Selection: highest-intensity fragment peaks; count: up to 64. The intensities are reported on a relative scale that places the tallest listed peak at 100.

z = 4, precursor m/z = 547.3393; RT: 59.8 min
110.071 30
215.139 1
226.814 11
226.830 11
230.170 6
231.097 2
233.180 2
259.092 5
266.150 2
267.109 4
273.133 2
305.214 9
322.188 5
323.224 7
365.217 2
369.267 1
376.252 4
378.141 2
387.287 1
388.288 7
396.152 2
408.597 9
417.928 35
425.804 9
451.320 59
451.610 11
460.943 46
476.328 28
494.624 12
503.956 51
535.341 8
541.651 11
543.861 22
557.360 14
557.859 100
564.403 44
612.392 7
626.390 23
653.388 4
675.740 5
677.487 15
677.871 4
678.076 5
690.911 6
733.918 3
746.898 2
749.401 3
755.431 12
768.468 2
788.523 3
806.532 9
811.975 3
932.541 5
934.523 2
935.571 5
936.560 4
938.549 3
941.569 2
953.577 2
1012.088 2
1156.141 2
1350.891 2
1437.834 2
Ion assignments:
451.320	y1
564.403	y2
677.487	y3
806.532	y4
935.571	y5
425.804	b2^2+
476.328	b3^2+
557.859	b4^2+
626.390	b5^2+
417.928	b5^3+
690.911	b6^2+
460.943	b6^3+
755.431	b7^2+
503.956	b7^3+
811.975	b8^2+
541.651	b8^3+
788.523	y4-18
231.097	internal-EE-28
259.092	internal-EE
267.109	internal-HE
378.141	internal-HEE-18
396.152	internal-HEE
110.071	immonium H
305.214	cleaved tag
Best candidate: (+304.21)-LK(+304.21)TYHEELLK(+304.21)
Reliability: more likely than not
Alternative assignments: (+304.21)-LK(+304.21)TYHEELIK(+304.21), less likely
Leucine and isoleucine cannot be told apart here.
Precursor neutral mass: 2185.328 Da

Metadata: The sample was taken from Bdellovibrio bacteriovorus HD100. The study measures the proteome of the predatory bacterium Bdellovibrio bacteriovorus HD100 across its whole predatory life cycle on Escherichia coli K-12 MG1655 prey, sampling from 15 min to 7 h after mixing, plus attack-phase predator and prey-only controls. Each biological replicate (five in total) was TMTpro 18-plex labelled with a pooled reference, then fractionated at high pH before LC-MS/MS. The sample: strain: HD100 and K-12 MG1655; material: cell pellet; genotype: wild type; medium: Ca/HEPES buffer. The proteins were cleaved with trypsin. Tandem mass spectra were obtained on Orbitrap Fusion Lumos.